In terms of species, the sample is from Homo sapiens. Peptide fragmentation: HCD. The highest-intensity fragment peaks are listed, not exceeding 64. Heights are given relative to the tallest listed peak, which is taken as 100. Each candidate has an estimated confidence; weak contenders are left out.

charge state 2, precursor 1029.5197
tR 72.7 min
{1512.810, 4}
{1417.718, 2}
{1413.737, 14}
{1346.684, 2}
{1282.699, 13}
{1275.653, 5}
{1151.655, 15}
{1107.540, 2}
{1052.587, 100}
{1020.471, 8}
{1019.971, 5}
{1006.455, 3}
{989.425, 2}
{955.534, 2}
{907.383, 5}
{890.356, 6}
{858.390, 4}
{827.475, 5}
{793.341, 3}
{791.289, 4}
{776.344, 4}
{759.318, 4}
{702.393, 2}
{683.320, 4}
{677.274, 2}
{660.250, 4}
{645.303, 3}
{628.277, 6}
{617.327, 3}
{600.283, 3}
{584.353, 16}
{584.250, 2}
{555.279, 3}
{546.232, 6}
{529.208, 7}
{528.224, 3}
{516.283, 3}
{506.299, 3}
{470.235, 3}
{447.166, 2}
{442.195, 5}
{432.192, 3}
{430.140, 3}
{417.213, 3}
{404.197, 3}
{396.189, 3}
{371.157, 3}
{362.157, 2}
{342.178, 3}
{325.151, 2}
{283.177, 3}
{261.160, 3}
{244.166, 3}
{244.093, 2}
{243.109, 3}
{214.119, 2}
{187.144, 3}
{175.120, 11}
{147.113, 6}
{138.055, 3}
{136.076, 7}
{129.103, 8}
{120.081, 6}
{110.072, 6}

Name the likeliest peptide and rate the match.
* VNSGGMVMMVPGAGSVPAIQR 98%

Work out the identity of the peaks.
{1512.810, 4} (y15+)
{1417.718, 2} (?)
{1413.737, 14} (y14+)
{1346.684, 2} (?)
{1282.699, 13} (y13+)
{1275.653, 5} (?)
{1151.655, 15} (y12+)
{1107.540, 2} (?)
{1052.587, 100} (y11+)
{1020.471, 8} (?)
{1019.971, 5} (?)
{1006.455, 3} (b10+)
{989.425, 2} (b10-NH3+)
{955.534, 2} (y10+)
{907.383, 5} (b9+)
{890.356, 6} (b9-NH3+)
{858.390, 4} (?)
{827.475, 5} (y8+)
{793.341, 3} (?)
{791.289, 4} (?)
{776.344, 4} (b8+)
{759.318, 4} (b8-NH3+)
{702.393, 2} (?)
{683.320, 4} (?)
{677.274, 2} (?)
{660.250, 4} (?)
{645.303, 3} (b7+)
{628.277, 6} (b7-NH3+)
{617.327, 3} (?)
{600.283, 3} (?)
{584.353, 16} (y5+)
{584.250, 2} (?)
{555.279, 3} (?)
{546.232, 6} (b6+)
{529.208, 7} (b6-NH3+)
{528.224, 3} (b6-H2O+)
{516.283, 3} (?)
{506.299, 3} (?)
{470.235, 3} (?)
{447.166, 2} (?)
{442.195, 5} (?)
{432.192, 3} (?)
{430.140, 3} (?)
{417.213, 3} (?)
{404.197, 3} (?)
{396.189, 3} (?)
{371.157, 3} (?)
{362.157, 2} (MVM internal)
{342.178, 3} (?)
{325.151, 2} (?)
{283.177, 3} (?)
{261.160, 3} (?)
{244.166, 3} (?)
{244.093, 2} (?)
{243.109, 3} (?)
{214.119, 2} (b2+)
{187.144, 3} (?)
{175.120, 11} (y1+)
{147.113, 6} (?)
{138.055, 3} (?)
{136.076, 7} (?)
{129.103, 8} (?)
{120.081, 6} (?)
{110.072, 6} (?)

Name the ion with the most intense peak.
m/z 1052.587 corresponds to y11+, i.e. the last 11 residues (PGAGSVPAIQR), charge 1+.